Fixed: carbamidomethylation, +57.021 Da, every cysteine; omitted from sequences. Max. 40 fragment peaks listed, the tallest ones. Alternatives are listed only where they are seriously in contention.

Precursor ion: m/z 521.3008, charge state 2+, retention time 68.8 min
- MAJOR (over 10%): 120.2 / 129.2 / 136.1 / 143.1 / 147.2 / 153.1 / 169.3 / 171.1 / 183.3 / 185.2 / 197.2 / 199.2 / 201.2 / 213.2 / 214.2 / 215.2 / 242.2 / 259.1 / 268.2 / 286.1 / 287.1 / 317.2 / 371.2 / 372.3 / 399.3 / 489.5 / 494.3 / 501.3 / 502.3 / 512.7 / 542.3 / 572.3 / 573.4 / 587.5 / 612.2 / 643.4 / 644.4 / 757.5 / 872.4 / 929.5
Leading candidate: [Acetyl]-AGDIAAAIGLK
Match confidence: strong
Modifications: acetylation on the N-terminus | Molecular formula: C46H80N12O15 | Precursor error: +0.4 ppm | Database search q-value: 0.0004 | Precursor neutral mass: 1040.587 Da | Order not shown by the fragments: A1-G2, A7-I8, G9-L10
Explained peaks:
147.2	y1
317.2	y3
501.3	y5
572.3	y6
643.4	y7
171.1	b2
286.1	b3
399.3	b4
129.2	y1-H2O
242.2	y2-H2O
153.1	b2-H2O
268.2	b3-H2O
143.1	a2
371.2	a4

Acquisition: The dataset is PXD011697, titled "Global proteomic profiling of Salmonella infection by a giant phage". Taxonomy: Salmonella phage SPN3US. Cells pelleted, boiled in SDS buffer, separated on 12% SDS-PAGE, each lane cut into six slices, reduced (TCEP), alkylated (iodoacetamide), trypsin digested in gel; HPLC-ESI-MS/MS on Orbitrap Fusion Lumos. Experimental condition: material: cells; medium: M9CA medium with glucose. The peptides come from proteins digested with trypsin. The peptides were measured on Orbitrap Fusion Lumos. Fragment m/z values are accurate only to about 0.5.